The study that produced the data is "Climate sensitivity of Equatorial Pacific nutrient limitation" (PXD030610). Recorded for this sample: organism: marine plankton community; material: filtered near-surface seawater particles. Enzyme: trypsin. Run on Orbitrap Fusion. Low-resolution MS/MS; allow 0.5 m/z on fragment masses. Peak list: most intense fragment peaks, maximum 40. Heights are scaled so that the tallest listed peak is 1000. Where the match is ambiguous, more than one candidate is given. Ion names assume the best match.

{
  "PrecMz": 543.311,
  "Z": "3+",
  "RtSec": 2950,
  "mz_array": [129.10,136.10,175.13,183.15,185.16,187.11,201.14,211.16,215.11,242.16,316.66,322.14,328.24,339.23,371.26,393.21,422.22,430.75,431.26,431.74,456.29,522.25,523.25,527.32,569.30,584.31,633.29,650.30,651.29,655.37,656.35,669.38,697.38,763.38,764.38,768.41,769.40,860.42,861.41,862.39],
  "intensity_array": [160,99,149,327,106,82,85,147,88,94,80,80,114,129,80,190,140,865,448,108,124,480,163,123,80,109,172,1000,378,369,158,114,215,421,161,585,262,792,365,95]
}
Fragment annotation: 650.30: y5, 430.75: y7(2+), 860.42: y7, 768.41: b8, 522.25: y4, 763.38: y6, 651.29: y5 isotope, 861.41: y7 isotope, 769.40: b8 isotope, 697.38: b7, 393.21: y3, 633.29: y5-NH3, 523.25: y4 isotope, 764.38: y6 isotope, 175.13: y1, 339.23: b3-H2O, 456.29: b4, 242.16: b2, 322.14: y2, 316.66: y5-H2O(2+), 569.30: b5
Candidate peptides: {"LKDVIAGAPLQEAFR": "confident"}
Modifications: none
Molecular formula: C74H122N20O21
Calculated monoisotopic mass: 1626.9093 Da
Bonds covered: 11 of 14